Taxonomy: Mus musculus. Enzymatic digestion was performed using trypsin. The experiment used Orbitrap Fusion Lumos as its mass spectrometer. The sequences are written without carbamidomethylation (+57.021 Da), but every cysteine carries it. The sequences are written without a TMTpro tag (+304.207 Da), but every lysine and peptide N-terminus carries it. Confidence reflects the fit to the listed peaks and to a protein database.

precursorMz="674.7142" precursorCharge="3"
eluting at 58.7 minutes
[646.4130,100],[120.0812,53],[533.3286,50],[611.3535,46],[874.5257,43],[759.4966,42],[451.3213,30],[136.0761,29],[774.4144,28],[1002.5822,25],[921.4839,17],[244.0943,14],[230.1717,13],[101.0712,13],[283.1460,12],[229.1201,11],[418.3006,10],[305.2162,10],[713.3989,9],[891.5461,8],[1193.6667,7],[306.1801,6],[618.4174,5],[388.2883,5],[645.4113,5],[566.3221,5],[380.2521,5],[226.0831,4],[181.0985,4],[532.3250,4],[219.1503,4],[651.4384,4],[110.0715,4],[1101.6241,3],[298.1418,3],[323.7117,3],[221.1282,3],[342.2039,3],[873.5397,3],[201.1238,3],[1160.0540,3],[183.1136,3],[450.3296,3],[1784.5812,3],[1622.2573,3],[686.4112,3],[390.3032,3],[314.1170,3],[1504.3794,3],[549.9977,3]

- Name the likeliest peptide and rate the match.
  LDLLDQVFYCK - confident, 99%

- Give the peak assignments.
  646.4130 is b3, 120.0812 is imm. F, 533.3286 is b2, 611.3535 is y2, 874.5257 is b5, 759.4966 is b4, 451.3213 is y1, 136.0761 is imm. Y, 774.4144 is y3, 1002.5822 is b6, 921.4839 is y4, 244.0943 is int. DQ, 101.0712 is imm. Q, 229.1201 is int. DL, 418.3006 is b1, 305.2162 is whole tag, 306.1801 is y2^2, 618.4174 is a3, 342.2039 is int. DLL, 201.1238 is int. DL-CO, 390.3032 is a1